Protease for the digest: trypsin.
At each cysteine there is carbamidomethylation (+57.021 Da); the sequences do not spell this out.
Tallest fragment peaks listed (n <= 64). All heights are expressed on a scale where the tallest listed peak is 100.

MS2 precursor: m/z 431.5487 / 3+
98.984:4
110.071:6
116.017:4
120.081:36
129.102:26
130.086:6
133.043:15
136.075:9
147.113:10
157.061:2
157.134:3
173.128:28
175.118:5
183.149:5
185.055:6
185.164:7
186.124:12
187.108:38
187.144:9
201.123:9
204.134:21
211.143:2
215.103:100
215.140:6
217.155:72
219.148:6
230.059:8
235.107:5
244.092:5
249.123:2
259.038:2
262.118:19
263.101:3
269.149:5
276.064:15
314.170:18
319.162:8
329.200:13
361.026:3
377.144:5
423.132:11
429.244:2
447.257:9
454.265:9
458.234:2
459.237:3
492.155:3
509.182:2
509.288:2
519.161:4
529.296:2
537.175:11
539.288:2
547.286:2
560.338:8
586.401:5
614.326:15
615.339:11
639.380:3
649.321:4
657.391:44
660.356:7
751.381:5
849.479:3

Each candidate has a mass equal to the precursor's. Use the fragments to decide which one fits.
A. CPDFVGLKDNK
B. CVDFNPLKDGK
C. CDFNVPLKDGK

Candidate C, CDFNVPLKDGK.

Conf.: 99%
Peak identities: 657.391 is y6; 187.108 is y2-NH3; 120.081 is Imm-F; 129.102 is y1-H2O; 204.134 is y2; 133.043 is a1; 276.064 is b2; 329.200 is y6(2+); 186.124 is y2-H2O; 423.132 is b3; 537.175 is b4; 147.113 is y1; 454.265 is int PLKD; 447.257 is y4; 319.162 is y3; 560.338 is y5; 130.086 is y1-NH3; 377.144 is int DFN; 519.161 is b4-H2O; 639.380 is y6-H2O; 509.182 is a4; 429.244 is y4-H2O; 509.288 is y9(2+)